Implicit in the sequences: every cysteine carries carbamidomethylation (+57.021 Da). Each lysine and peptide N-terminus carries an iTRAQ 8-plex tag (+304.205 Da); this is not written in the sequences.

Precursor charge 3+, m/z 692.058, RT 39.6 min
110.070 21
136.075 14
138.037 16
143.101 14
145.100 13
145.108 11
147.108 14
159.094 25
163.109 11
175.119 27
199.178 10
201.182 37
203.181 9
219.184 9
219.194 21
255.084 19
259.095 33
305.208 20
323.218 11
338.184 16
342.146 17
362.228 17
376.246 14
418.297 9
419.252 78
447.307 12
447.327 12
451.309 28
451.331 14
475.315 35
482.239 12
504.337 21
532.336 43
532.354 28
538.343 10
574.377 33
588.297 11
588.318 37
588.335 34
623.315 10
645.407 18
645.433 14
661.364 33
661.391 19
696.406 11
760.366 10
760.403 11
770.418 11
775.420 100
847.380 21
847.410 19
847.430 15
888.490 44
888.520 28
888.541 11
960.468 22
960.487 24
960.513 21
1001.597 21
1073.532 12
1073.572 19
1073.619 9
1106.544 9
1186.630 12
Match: NIENILILSGDHLYR
Confidence: firm
Modifications: only the fixed ones; Molecular formula: C86[13C]7H152N25[15N]O27; Explained intensity: 37%; Cleavages seen: 12 of 14; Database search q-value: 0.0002; Precursor neutral mass: 2073.152 Da; Residues the ladder does not order: G10-D11, H12-L13
Labelled peaks:
110.070 21 Imm-H
136.075 14 Imm-Y
138.037 16 ?
143.101 14 ?
145.100 13 ?
145.108 11 ?
147.108 14 ?
159.094 25 ?
163.109 11 ?
175.119 27 y1
199.178 10 ?
201.182 37 ?
203.181 9 ?
219.184 9 ?
219.194 21 ?
255.084 19 ?
259.095 33 ?
305.208 20 ?
323.218 11 ?
338.184 16 y2
342.146 17 ?
362.228 17 ?
376.246 14 ?
418.297 9 ?
419.252 78 b1
447.307 12 ?
447.327 12 ?
451.309 28 ?
451.331 14 ?
475.315 35 ?
482.239 12 ?
504.337 21 a2
532.336 43 b2
532.354 28 ?
538.343 10 ?
574.377 33 ?
588.297 11 ?
588.318 37 y4
588.335 34 ?
623.315 10 ?
645.407 18 ?
645.433 14 ?
661.364 33 ?
661.391 19 b3
696.406 11 ?
760.366 10 y6
760.403 11 ?
770.418 11 ?
775.420 100 b4
847.380 21 ?
847.410 19 y7
847.430 15 ?
888.490 44 ?
888.520 28 b5
888.541 11 ?
960.468 22 ?
960.487 24 y8
960.513 21 ?
1001.597 21 b6
1073.532 12 ?
1073.572 19 y9
1073.619 9 ?
1106.544 9 ?
1186.630 12 ?

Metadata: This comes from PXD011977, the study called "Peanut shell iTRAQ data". Species: Arachis hypogaea. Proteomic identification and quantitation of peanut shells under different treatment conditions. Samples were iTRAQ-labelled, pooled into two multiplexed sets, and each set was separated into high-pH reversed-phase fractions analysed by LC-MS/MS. Experimental condition: run type: fraction series; material: shell; extract: high-pH reversed-phase peptide fraction; itraq channels: mixed treatment conditions. Digest: trypsin. Analysis was carried out on TripleTOF 5600.